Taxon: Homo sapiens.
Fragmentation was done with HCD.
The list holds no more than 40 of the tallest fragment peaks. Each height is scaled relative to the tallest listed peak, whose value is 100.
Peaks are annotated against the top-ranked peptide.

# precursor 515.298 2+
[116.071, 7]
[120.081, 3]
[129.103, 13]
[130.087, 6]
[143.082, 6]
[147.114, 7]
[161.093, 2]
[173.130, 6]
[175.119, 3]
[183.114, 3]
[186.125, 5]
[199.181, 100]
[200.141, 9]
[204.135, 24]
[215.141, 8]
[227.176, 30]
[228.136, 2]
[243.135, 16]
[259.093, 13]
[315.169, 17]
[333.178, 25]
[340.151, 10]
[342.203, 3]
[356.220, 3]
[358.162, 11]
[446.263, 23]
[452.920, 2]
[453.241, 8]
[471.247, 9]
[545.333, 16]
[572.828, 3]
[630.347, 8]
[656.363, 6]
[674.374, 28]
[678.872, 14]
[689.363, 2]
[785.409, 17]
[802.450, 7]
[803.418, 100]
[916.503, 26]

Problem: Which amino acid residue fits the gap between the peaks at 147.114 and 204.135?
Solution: A gap of 57.021 fits glycine (G), residue mass 57.021.

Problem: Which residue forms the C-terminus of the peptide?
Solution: K = lysine.

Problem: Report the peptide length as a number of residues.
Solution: A total of 9 residues.

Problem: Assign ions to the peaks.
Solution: 129.103 [y1-H2O], 130.087 [y1-NH3], 147.114 [y1], 186.125 [y2-H2O], 199.181 [a2], 204.135 [y2], 215.141 [internal-LE-CO], 227.176 [b2], 243.135 [internal-LE], 259.093 [internal-EE], 315.169 [y3-H2O], 333.178 [y3], 340.151 [internal-EEV-H2O], 342.203 [internal-EVL], 356.220 [b3], 358.162 [internal-EEV], 446.263 [y4], 471.247 [internal-LEEV], 545.333 [y5], 656.363 [y6-H2O], 674.374 [y6], 785.409 [y7-H2O], 803.418 [y7], 916.503 [y8]

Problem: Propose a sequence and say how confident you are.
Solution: LLEEVLEGK
Probability: 99%

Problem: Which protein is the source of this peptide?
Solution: Cingulin (CGN, Q9P2M7), residues 475 to 483.

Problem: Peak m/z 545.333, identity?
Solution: The ion y5 gives the peak at m/z 545.333; it corresponds to the last 5 residues (VLEGK), charge 1+.